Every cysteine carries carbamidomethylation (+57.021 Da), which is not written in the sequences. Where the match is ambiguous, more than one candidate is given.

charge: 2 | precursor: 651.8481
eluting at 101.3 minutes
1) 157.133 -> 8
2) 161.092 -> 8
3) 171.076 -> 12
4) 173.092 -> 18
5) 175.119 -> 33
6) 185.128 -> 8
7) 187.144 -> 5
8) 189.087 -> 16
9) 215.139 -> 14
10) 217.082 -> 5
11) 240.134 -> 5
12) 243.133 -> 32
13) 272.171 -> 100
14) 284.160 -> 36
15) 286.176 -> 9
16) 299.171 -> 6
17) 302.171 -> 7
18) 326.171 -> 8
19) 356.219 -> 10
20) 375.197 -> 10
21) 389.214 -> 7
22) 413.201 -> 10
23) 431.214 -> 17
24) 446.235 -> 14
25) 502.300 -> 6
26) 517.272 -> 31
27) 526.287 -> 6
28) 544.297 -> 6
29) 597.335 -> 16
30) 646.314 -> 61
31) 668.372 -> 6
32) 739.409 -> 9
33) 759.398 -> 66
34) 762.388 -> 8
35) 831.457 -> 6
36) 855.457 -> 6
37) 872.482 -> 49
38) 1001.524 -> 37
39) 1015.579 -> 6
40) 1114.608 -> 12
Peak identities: 759.398 (y_7) | 646.314 (y_6) | 872.482 (y_8) | 1001.524 (y_9) | 284.160 (b_3-H2O) | 175.119 (y_1) | 243.133 (LE internal) | 517.272 (y_5) | 431.214 (b_4) | 189.087 (b_2) | 446.235 (y_4) | 215.139 (TL internal) | 171.076 (b_2-H2O) | 1114.608 (y_10) | 356.219 (LEL internal) | 413.201 (b_4-H2O) | 375.197 (y_3) | 161.092 (a_2) | 302.171 (b_3) | 855.457 (y_8-NH3) | 544.297 (b_5) | 526.287 (b_5-H2O) | 187.144 (TL-CO internal)
Best hit: STLELIEAAAER, probability 0.99
Mass error: -0.8 ppm | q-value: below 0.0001 | Source protein: Pyridoxal-phosphate dependent enzyme (SPOA0435, Q5LKE6)
Probably mixed in: TAIALDTILNQK/2 at m/z 650.88, with 173.092 (b_2) | 286.176 (b_3) | 389.214 (y_3) | 502.300 (y_4) | 831.457 (y_7) | 1015.579 (y_9)

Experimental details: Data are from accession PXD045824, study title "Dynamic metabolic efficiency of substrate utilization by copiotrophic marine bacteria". The study covers Alteromonas macleodii and Ruegeria pomeroyi DSS-3. Recorded for this sample: strain: DSS-3; material: cells; medium: acetate. Digest: trypsin. Which instrument? Orbitrap Fusion.